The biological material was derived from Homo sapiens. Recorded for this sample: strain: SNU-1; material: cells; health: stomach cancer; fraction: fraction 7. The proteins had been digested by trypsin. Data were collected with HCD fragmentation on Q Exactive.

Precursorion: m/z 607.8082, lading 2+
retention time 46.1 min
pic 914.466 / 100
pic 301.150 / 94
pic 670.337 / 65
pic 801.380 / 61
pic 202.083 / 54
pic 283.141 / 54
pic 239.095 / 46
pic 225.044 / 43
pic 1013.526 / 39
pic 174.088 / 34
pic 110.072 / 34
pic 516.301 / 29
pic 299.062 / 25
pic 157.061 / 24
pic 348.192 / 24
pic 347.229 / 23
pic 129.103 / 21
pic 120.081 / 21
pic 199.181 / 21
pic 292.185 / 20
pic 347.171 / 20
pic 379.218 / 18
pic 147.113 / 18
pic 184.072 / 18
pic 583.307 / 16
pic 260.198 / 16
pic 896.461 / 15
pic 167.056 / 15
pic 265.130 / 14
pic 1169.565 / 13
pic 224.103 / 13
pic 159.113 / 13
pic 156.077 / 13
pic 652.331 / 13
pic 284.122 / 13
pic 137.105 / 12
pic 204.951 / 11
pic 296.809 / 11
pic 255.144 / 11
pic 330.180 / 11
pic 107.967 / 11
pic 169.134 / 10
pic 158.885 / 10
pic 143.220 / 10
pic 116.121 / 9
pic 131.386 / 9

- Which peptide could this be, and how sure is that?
  NSVLMSGFSHK(+8.01), probability 99%

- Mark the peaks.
  immonium H	110.072
immonium F	120.081
a(2)	174.088
b(2)-H2O	184.072
b(2)	202.083
b(3)-H2O	283.141
b(3)-NH3	284.122
y(2)	292.185
b(3)	301.150
y(3)	379.218
y(5)	583.307
y(6)-H2O	652.331
y(6)	670.337
y(7)	801.380
y(8)-H2O	896.461
y(8)	914.466
y(9)	1013.526

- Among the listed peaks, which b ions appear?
  b2 and b3.

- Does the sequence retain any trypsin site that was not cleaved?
  None were missed.

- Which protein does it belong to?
  AMP deaminase 2 (AMPD2, Q01433), residues 746 to 756.